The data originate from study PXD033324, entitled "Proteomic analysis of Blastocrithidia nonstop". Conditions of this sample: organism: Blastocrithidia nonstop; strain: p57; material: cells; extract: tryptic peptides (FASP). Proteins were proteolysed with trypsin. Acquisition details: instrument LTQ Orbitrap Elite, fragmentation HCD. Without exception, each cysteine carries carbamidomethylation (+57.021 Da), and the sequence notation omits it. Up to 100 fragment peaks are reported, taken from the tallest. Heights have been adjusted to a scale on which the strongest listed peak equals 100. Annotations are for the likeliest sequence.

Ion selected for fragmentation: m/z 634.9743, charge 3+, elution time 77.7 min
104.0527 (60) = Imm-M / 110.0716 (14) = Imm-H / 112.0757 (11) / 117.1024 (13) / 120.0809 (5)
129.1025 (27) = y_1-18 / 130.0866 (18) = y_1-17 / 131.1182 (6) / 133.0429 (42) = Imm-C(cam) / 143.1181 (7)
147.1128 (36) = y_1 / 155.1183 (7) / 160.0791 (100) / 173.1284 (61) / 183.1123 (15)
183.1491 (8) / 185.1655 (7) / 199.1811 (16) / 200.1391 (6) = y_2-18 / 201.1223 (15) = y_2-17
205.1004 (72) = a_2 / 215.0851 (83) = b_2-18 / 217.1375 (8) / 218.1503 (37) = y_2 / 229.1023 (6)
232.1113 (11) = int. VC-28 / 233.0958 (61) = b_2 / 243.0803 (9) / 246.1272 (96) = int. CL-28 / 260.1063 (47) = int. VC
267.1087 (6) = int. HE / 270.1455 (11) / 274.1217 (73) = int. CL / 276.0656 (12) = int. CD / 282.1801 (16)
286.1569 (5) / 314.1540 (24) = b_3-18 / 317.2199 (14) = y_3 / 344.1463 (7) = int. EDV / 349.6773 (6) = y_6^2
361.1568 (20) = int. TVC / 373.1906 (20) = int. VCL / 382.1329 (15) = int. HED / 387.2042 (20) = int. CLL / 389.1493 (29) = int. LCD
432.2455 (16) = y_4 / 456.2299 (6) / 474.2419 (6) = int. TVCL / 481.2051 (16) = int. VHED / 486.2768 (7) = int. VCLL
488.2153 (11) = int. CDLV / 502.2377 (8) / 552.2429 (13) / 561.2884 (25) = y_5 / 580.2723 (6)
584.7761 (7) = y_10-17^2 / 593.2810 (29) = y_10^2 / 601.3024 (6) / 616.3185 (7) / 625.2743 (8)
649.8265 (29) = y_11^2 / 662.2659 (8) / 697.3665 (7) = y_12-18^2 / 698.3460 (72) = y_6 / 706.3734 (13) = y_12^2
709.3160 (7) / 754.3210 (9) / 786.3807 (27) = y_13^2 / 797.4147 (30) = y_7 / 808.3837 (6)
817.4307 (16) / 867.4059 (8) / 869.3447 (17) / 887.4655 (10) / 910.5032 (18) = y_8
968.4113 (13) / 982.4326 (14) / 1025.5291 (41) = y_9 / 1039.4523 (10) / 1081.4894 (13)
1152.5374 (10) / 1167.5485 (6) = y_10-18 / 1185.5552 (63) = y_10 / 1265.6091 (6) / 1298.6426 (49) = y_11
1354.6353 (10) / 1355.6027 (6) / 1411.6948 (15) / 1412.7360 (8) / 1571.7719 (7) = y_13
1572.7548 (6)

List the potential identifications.
#1 MTVCLLCDLVHEDVAK: 0.99

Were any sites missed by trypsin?
No missed sites.

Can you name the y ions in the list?
y1, y2, y3, y4, y5, y6, y7, y8, y9, y10, y11, y12 and y13.

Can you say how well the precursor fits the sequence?
The theoretical value, m/z 634.9756, yields a relative error of -2.0 ppm.